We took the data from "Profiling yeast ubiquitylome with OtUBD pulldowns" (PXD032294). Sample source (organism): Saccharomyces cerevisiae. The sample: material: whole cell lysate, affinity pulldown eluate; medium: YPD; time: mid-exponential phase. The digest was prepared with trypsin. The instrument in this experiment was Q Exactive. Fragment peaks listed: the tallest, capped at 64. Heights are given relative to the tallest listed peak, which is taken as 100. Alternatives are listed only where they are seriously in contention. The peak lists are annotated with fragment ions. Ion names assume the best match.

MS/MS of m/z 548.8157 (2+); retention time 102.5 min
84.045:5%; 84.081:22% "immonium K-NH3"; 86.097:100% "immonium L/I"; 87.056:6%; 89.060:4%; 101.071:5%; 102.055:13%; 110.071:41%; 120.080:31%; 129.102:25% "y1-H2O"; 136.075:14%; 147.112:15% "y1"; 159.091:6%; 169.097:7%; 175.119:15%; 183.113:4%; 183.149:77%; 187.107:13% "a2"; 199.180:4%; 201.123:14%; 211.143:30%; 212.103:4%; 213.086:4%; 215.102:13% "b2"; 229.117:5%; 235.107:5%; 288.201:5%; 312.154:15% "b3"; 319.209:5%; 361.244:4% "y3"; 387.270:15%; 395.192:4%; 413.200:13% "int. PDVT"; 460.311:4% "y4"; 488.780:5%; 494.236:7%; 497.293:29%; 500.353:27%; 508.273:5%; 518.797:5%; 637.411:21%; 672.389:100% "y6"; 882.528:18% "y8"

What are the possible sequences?
* VDPIPDVTIK: confident